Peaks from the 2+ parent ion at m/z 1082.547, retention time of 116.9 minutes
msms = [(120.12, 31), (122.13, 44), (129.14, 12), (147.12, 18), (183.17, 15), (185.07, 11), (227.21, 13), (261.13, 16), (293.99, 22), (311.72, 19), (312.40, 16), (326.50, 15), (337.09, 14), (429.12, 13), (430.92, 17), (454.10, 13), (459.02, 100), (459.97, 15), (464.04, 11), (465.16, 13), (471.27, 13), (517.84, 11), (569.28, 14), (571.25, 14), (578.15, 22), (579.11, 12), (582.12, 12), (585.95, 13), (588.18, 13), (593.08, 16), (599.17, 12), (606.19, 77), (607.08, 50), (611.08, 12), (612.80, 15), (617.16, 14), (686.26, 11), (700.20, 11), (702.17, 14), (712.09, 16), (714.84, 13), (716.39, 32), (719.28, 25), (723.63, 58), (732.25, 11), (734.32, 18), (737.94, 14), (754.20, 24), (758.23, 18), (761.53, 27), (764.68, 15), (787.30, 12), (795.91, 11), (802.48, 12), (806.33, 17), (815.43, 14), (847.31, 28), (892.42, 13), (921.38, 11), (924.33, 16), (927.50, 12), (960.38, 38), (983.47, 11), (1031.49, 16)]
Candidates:
- (-17.03)-QAEFFLSQQAALLKNDETK, 0.99
Mods: cyclisation to pyroglutamate on the N-terminus | Molecular formula: C97H150N24O32 | Share of listed intensity explained: 40% | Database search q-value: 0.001 | Protein: Anaphase-promoting complex subunit 5 (Anapc5, Q8BTZ4) | Position in protein: 196-214 | Residues whose order the peaks leave open: Q1-F4, F5-L6, Q8-A10, K14-T18
Interpreted peaks:
y1	147.12
y6	734.32
y7	847.31
y8	960.38
y9	1031.49
y13²⁺	723.63
b4	459.02
b6	719.28
b7	806.33
b3-H2O	293.99
b6-NH3	702.17
a5	578.15
b5-H2O or y5-H2O	588.18
y5 or b5	606.19
F immonium	120.12
b4 isotope	459.97

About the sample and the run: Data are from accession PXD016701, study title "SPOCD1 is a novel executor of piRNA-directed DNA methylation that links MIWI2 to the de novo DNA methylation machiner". Organism(s): Mus musculus. The study asks how the piRNA-guided protein MIWI2 directs de novo DNA methylation of young transposable elements in male foetal germ cells. Anti-HA affinity purifications from foetal testes of mice carrying HA-tagged SPOCD1 were compared with the same purification from wild-type testes to find SPOCD1-associated proteins, with lysates treated with benzonase. Sample conditions: material: foetal testis; time: embryonic day 16.5; genotype: wild type; treatment: benzonase; extract: anti-HA immunoprecipitation. Digestion protease: trypsin. Setup: Orbitrap Fusion Lumos, HCD. MS2 resolution: low (0.5 m/z tolerance).